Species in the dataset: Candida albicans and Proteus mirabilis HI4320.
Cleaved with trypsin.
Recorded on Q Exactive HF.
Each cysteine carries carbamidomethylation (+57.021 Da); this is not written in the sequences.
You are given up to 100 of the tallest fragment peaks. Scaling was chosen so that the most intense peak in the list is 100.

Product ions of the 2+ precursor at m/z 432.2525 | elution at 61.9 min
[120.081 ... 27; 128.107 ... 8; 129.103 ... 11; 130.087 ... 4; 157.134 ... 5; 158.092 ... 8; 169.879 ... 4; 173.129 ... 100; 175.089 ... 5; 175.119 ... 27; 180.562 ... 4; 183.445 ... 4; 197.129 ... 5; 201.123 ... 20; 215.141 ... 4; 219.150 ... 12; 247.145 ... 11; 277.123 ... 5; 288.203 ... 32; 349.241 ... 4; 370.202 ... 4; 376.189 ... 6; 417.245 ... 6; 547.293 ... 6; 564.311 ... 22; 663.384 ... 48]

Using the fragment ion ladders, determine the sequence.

The neutral mass is 862.490 Da for the 2+ precursor at m/z 432.2525.

y-ion series, C-terminus onward, starting at 19.018 (water plus a proton):
y1 175.119: +156.101 = R
y2 288.203: +113.084 = L/I
y3 417.245: +129.042 = E
y4 564.311: +147.066 = F
y5 663.384: +99.073 = V
Delta (MH+ - last y): 200.11 = a gap consistent with L/I + S, or T + V

What the steps support is [200.11]VFELR; they leave the rest open. Any L could be I.

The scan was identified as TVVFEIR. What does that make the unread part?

200.11: TV, 200.116 by calculation
The whole peptide comes to 862.491 Da, against 862.490 measured.

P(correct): 99%
Annotation: 173.129 a(2) | 663.384 y(5) | 288.203 y(2) | 175.119 y(1) | 120.081 imm F | 564.311 y(4) | 201.123 b(2) | 219.150 VF-CO internal | 247.145 VF internal | 158.092 y(1)-NH3 | 376.189 VFE internal | 417.245 y(3) | 547.293 y(4)-NH3